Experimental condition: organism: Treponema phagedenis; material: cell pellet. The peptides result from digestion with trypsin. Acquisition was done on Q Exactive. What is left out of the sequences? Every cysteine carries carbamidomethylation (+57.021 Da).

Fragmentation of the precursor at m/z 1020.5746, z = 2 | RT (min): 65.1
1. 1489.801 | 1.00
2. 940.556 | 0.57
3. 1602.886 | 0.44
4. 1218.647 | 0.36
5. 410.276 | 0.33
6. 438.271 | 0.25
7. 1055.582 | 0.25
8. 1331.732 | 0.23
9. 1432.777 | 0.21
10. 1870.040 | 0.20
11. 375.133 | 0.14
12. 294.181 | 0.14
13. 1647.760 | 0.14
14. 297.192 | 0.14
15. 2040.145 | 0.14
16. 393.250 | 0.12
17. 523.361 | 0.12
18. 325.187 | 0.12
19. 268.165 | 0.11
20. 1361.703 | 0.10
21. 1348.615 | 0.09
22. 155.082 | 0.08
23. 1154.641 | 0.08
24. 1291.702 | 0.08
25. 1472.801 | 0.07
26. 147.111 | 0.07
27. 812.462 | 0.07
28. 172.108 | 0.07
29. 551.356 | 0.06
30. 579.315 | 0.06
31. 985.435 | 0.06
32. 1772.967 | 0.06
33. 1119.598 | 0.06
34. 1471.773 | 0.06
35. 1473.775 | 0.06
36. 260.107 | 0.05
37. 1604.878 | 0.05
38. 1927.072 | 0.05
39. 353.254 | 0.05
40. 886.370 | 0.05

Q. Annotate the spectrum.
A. y13 (1489.801) | y8 (940.556) | y14 (1602.886) | y10 (1218.647) | a5 (410.276) | b5 (438.271) | y9 (1055.582) | y11 (1331.732) | y12 (1432.777) | y17 (1870.040) | a4 (297.192) | p (2040.145) | a6 (523.361) | b4 (325.187) | b3 (268.165) | internal GP (155.082) | y1 (147.111) | b6 (551.356) | y18 (1927.072)

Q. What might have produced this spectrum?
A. LGPGLIGTIYDGIQRPLEK
Assignment confidence: confident
Close rivals: none
Likely co-fragmented peptide: VCDVSSTHVSYLIADVFK (2+, m/z 1020.51): b2 (260.107) | y2 (294.181) | b3 (375.133) | y3 (393.250) | y5 (579.315) | b8 (886.370) | b9 (985.435) | y10 (1154.641) | y11 (1291.702) | b12 (1348.615) | b15 (1647.760)